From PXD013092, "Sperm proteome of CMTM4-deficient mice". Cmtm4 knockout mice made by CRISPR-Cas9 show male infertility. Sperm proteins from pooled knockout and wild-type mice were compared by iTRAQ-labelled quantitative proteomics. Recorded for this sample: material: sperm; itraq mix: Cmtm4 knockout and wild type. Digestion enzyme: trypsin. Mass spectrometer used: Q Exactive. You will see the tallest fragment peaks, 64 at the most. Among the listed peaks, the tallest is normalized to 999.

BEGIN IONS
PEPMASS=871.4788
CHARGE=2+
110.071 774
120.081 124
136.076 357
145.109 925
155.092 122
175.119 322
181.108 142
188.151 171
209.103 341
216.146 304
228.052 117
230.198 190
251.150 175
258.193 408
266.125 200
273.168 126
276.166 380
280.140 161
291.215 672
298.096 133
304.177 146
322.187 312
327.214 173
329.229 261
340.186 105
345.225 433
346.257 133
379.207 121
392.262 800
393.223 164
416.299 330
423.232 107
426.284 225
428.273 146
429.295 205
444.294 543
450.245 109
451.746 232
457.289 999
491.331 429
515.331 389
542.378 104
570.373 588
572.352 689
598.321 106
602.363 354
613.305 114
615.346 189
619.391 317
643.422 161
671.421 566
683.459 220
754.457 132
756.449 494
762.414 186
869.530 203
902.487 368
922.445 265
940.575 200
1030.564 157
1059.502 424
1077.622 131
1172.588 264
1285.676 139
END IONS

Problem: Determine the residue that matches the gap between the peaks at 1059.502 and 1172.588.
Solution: The gap is 113.086, which matches leucine or isoleucine (L/I), residue mass 113.084.

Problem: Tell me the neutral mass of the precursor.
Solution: M = (m/z − 1.00728) × 2 = 1740.943 Da.

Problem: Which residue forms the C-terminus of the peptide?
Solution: That is arginine (R).

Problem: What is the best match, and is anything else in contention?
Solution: (+144.10)-ALQLLHC(+57.02)FPLETR
P(correct): 99%

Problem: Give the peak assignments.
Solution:
| m/z | ion |
|---|---|
| 110.071 | imm H |
| 120.081 | imm F |
| 145.109 | cleaved tag |
| 175.119 | y1+ |
| 188.151 | a1+ |
| 216.146 | b1+ |
| 276.166 | y2+ |
| 329.229 | b2+ |
| 340.186 | internal-PLE |
| 429.295 | a3+ |
| 457.289 | b3+ |
| 542.378 | a4+ |
| 570.373 | b4+ |
| 598.321 | y5-NH3+ |
| 615.346 | y5+ |
| 683.459 | b5+ |
| 762.414 | y6+ |
| 922.445 | y7+ |
| 1059.502 | y8+ |
| 1172.588 | y9+ |
| 1285.676 | y10+ |

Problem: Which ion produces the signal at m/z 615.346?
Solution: The ion at m/z 615.346 is y5+, corresponding to the last 5 residues (PLETR), charge 1+.